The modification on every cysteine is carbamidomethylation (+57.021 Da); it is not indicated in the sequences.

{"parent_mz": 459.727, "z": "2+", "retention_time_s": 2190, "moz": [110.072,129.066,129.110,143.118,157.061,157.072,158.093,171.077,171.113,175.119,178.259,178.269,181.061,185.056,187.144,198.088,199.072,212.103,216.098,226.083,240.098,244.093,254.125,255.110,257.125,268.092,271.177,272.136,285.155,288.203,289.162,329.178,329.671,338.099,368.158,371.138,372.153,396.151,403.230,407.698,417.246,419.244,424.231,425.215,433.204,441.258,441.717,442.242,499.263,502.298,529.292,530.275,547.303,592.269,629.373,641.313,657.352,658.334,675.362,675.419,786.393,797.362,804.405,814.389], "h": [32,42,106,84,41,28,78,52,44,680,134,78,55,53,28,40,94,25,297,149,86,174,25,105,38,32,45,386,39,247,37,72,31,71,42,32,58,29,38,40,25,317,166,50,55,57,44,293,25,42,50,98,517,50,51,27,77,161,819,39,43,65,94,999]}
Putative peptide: NEQQMLR (secure, 99%)
Mods: none
Chemical formula: C36H63N13O13S
Theoretical neutral mass: 917.4389 Da
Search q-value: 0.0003
From protein: Hypothetical conserved protein (RHE_CH03513, Q2K4G7)
Position in protein: 311-317
Protein's organism: Rhizobium etli
Precursor neutral mass: 917.439 Da
Ions assigned: y5 = 675.36, y1 = 175.12, y4 = 547.30, y3 = 419.24, a2 = 216.10, y2 = 288.20, b2 = 244.09, y5-17 = 658.33, b2-18 = 226.08, y4-17 = 530.28, y6 = 804.41, y1-17 = 158.09, b3 = 372.15, y4-18 = 529.29, y2-17 = 271.18, y6-18 = 786.39, internal QQ = 257.13, y5-17(2+) = 329.67

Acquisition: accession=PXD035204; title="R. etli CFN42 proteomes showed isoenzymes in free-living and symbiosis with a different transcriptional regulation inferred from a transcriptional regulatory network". The sample originates from Rhizobium etli CFN 42. Comparative proteomics of Rhizobium etli CFN42 grown free-living for 6 h in ammonium-succinate minimal medium versus bacteroids isolated from Phaseolus vulgaris nodules at 18 days post-inoculation. Protein profiles were used to identify condition-specific isoenzymes and to infer transcriptional regulatory networks for each state. Experimental condition: strain: CFN42; material: free-living cells; setting: free-living culture; time: 6 h growth; medium: minimal medium with ammonium chloride and succinate. Proteins were proteolysed with trypsin. How were the spectra acquired? On LTQ, using HCD.